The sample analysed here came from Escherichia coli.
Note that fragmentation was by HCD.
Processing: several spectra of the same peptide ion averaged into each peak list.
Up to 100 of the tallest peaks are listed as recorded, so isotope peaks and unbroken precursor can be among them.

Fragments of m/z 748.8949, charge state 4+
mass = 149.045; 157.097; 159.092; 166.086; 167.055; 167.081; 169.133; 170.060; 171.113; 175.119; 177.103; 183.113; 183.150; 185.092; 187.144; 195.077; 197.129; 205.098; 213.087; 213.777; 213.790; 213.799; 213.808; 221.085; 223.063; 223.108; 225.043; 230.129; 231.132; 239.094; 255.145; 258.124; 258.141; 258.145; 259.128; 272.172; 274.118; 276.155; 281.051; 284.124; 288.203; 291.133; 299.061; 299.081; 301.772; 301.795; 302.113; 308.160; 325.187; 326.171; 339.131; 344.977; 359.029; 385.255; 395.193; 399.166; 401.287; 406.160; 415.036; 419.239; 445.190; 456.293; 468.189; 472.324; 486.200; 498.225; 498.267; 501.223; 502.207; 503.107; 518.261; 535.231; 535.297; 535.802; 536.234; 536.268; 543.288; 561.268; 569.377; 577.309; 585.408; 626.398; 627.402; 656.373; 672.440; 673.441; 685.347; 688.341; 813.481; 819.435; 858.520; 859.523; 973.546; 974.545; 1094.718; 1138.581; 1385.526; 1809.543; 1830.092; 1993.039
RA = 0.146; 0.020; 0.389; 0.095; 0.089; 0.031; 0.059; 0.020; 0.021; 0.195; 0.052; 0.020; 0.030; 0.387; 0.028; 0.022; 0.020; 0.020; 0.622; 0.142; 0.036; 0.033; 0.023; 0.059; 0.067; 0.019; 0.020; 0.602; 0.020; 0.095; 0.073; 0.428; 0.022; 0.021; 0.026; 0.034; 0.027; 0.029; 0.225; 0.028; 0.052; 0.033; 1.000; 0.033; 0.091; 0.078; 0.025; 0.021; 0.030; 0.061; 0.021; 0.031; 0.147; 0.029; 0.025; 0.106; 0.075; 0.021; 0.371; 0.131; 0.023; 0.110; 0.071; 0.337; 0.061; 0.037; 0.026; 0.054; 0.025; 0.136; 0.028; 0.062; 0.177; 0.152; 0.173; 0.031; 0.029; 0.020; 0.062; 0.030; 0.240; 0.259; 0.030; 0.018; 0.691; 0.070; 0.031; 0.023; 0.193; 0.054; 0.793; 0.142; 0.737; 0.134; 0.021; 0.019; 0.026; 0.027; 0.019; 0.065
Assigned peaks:
y1	175.12
y2	288.20
y3	401.29
y4	472.32
y5	585.41
y6	672.44
y7	858.52
y8	973.55
b3^2	205.10
b9-NH3^2	561.27
int(PDW)	399.17
int(PDWS)	486.20
imm W	159.09
y6+i	673.44
y7+i	859.52
y8+i	974.55
Ranking:
1) S[Phospho]KLM[Oxidation]VEQILTDLQKAQPDWSIALLR, probable
Chemical formula: C130H219N34O42PS | Monoisotopic mass: 2991.5504 Da | Share of listed intensity explained: 34% | Bond coverage: 9 of 24 | From protein: UDP-glucose 4-epimerase (galE, P09147) | Species: Escherichia coli | Order taken from the database: S1-L3, M4-P17